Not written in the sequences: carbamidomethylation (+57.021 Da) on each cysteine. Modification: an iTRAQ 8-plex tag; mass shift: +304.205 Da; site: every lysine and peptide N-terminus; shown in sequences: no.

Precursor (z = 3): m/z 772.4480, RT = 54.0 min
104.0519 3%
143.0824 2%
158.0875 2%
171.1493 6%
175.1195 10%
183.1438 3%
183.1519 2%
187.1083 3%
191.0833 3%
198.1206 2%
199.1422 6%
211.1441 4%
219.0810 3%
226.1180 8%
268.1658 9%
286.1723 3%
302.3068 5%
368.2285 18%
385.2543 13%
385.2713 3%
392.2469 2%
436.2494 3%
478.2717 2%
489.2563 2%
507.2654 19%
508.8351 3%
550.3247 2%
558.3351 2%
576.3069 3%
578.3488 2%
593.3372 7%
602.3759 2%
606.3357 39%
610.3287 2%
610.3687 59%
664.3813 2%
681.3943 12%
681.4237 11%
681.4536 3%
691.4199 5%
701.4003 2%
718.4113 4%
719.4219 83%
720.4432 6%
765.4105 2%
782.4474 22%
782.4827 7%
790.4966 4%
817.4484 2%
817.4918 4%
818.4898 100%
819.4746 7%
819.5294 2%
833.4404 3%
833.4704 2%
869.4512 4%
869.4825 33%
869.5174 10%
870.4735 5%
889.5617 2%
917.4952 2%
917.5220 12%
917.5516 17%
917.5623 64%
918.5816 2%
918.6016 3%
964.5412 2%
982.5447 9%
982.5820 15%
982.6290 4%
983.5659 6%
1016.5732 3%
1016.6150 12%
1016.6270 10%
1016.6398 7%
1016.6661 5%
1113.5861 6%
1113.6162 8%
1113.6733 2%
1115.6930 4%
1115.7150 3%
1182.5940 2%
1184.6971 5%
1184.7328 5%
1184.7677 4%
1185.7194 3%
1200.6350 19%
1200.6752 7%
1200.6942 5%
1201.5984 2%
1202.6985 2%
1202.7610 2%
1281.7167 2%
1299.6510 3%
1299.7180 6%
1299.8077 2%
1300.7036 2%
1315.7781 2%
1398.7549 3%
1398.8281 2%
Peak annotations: 175.12 [y1+ +R], 385.25 [y3+ +PI], 610.37 [y5+ +PQ], 681.39 [y6+ +A], 782.45 [y7+ +T], 869.48 [y8+ +S], 982.58 [y9+ +L], 1113.62 [y10+ +M], 1200.64 [y11+ +S], 1299.72 [y12+ +V], 1398.75 [y13+ +V], 392.25 [b1+ +S], 507.27 [b2+ +D], 606.34 [b3+ +V], 719.42 [b4+ +L], 818.49 [b5+ +V], 917.56 [b6+ +V], 1016.63 [b7+ +V], 1115.69 [b8+ +V], 368.23 [y3-NH3+], 593.34 [y5-NH3+], 664.38 [y6-NH3+], 765.41 [y7-NH3+], 964.54 [y9-H2O+], 1281.72 [y12-H2O+], 489.26 [b2-H2O+], 701.40 [b4-H2O+], 1184.73 [b9-H2O+], 1315.78 [b10-H2O+], 578.35 [a3+], 790.50 [a5+], 889.56 [a6+], 171.15 [int. VV-CO], 187.11 [int. VS], 191.08 [int. SM-CO], 199.14 [int. VV], 211.14 [int. PI], 219.08 [int. SM], 226.12 [int. PQ], 104.05 [Imm-M]
Assignment: SDVLVVVVSMLSTAPQPIR
Est. probability: 99%
Also possible: nothing close
Mass error: -0.7 ppm | Measured neutral mass: 2314.322 Da

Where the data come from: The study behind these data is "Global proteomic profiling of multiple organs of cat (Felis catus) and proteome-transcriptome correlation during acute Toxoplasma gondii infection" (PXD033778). Organism of origin: Felis catus. The sample: time: 7 days post-infection. The proteins underwent trypsin digestion. Source instrument: TripleTOF 5600.